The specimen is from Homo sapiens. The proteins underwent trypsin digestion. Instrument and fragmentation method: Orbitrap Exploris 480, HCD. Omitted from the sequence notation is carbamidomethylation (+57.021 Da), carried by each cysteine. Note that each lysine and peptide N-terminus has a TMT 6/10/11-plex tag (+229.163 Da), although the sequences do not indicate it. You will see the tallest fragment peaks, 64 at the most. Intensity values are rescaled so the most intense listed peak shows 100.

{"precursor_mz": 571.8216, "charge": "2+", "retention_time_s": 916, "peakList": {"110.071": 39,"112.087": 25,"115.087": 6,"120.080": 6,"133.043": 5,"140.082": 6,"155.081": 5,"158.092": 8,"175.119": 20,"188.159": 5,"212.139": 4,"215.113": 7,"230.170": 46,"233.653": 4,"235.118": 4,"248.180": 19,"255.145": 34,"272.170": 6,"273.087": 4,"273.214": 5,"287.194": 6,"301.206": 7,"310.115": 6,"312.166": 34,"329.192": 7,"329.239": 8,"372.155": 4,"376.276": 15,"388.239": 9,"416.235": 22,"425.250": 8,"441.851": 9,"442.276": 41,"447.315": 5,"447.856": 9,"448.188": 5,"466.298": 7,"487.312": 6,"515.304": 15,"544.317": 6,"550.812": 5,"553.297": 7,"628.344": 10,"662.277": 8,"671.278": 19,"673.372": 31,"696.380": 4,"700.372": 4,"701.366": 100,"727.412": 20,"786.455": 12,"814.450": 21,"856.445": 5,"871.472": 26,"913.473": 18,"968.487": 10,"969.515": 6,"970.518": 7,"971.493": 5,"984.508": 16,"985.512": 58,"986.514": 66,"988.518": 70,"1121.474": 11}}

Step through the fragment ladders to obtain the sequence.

The precursor, m/z 571.8216 with charge state 2+, has neutral mass 1141.629 Da.

In the y series, reading runs from the C-terminus and begins at water plus a proton (19.018):
y1 175.119: +156.101 = R
y2 272.170: +97.051 = P
y3 329.192: +57.022 = G
y4 442.276: +113.084 = L/I
y ion 628.344: +186.068 = a gap (could be W, or A + D, or E + G, in either order)
y ion 727.412: +99.068 = V
y ion 856.445: +129.033 = E
Taking the last y ion from MH+ leaves 286.19 = G with the terminal +229.16

b series, N-terminal end first, starting from the mass of a proton (1.007):
b1 287.194: +286.187 = G with the terminal +229.16
b2 416.235: +129.041 = E
b3 515.304: +99.069 = V
b ion 701.366: +186.062 = a gap (could be W, or A + D, or E + G, in either order)
b ion 814.450: +113.084 = L/I
b ion 871.472: +57.022 = G
From the last b ion to the whole peptide (MH+ - H2O): 253.15 = a gap (could be P + R, in either order)

Result: GEV{186.062}LGPR, incomplete where a mass is shown. Leu and Ile weigh the same, so both are written L.

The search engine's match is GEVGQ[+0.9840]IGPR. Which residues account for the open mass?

GQ[+0.9840] weighs 186.064, for the gap of 186.062.
Calculated mass 1141.629 Da; observed 1141.629 Da.

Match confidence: almost certain, 99%
Peaks accounted for: 112.087 is imm. R-NH3, 158.092 is y1-NH3, 175.119 is y1, 230.170 is tag ion, 255.145 is y2-NH3, 272.170 is y2, 287.194 is b1, 312.166 is y3-NH3, 329.192 is y3, 388.239 is a2, 416.235 is b2, 425.250 is y4-NH3, 442.276 is y4, 487.312 is a3, 515.304 is b3, 628.344 is y6, 673.372 is a5, 701.366 is b5, 727.412 is y7, 786.455 is a6, 814.450 is b6, 856.445 is y8, 871.472 is b7